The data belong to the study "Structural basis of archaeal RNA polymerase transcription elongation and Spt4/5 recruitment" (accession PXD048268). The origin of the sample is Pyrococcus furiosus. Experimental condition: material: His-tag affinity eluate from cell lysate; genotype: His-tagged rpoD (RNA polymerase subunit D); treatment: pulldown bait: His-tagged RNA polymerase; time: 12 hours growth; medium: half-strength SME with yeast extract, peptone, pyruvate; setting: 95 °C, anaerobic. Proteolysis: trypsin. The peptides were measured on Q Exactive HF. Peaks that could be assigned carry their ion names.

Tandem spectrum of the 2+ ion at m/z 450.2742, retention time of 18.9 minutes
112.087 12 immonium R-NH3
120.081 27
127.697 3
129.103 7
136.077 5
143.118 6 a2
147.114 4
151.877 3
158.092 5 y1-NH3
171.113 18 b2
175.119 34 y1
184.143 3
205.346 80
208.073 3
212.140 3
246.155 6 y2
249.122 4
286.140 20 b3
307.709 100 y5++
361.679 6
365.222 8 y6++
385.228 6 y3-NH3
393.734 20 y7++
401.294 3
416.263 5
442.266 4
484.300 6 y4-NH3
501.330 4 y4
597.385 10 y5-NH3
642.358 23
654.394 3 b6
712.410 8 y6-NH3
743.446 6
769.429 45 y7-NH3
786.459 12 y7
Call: IGDLVRAR - 98%
Chemical formula: C38H70N14O11
Error: -1.1 ppm
Share of listed intensity explained: 63%
Observed mass: 898.534 Da
Residues the ladder does not order: V5-R6